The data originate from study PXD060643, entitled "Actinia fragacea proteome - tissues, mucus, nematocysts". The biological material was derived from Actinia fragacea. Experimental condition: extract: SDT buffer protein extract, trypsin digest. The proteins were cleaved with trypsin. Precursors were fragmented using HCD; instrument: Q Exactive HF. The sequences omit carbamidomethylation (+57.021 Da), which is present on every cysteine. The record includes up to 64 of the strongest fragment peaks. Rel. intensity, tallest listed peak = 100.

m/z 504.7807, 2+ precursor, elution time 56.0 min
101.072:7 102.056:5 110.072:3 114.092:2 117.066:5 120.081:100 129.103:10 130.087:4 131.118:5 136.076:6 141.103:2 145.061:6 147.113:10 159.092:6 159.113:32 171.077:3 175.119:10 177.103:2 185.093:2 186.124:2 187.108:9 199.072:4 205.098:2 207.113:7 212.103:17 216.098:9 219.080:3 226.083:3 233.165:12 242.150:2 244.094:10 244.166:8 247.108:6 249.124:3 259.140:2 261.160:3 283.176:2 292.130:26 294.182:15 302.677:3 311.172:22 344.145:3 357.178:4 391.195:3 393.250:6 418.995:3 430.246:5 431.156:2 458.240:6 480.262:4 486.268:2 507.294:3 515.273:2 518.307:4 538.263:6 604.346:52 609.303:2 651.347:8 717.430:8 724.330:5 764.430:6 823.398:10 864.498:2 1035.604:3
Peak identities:
ion	m/z
y1	147.113
y2	294.182
y3	393.250
y4	507.294
y5	604.346
y5²⁺	302.677
y6	717.430
y7	864.498
b2	145.061
b3	292.130
y1-H2O	129.103
y1-NH3	130.087
a2	117.066
int GF-CO	177.103
int GF	205.098
int PN	212.103
int FI-CO	233.165
int FI	261.160
int PNV	311.172
int PNVF	458.240
F immonium	120.081
Interpretation: SGFIPNVFK
Match confidence: almost certain
PTMs: none
Molecular formula: C49H73N11O12
Precursor mass error: +2.8 ppm
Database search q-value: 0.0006
Source protein: Uncharacterized protein LOC116293739 (LOC116293739, A0A6P8HWM3)
Precursor neutral mass: 1007.547 Da
Order not shown by the fragments: S1-G2